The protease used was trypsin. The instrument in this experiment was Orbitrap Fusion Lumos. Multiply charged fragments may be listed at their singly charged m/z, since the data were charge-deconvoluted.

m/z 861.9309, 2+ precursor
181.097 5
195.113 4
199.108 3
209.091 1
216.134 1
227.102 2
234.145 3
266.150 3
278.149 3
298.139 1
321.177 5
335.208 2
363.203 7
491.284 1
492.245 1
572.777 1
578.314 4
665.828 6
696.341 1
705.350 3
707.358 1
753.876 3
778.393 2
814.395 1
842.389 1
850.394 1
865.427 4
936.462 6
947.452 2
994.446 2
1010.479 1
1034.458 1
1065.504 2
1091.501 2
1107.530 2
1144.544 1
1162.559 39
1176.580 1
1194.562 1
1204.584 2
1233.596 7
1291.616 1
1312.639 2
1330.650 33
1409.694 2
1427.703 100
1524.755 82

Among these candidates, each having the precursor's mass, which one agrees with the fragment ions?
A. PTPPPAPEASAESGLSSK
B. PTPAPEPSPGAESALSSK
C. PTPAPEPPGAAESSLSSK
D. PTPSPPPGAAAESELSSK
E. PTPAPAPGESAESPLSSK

Answer: A
b and y ions with a match: 16 for A, 5 for B, 6 for C, 5 for D and 6 for E.

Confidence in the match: 0.99
Peak labels:
  234.145 y2
  321.177 y3
  491.284 y5
  578.314 y6
  707.358 y7
  778.393 y8
  865.427 y9
  936.462 y10
  1065.504 y11
  1162.559 y12
  1233.596 y13
  1330.650 y14
  665.828 y14++
  1427.703 y15
  1524.755 y16
  199.108 b2
  216.134 y2-H2O
  1144.544 y12-H2O
  572.777 y12-H2O++
  1312.639 y14-H2O
  1409.694 y15-H2O
  705.350 y15-H2O++
  753.876 y16-H2O++
  181.097 b2-H2O
  278.149 b3-H2O
  195.113 int. PP
  209.091 int. PE-H2O
  227.102 int. PE
  266.150 int. PPA
  298.139 int. APE
  363.203 int. PPPA
  492.245 int. PPAPE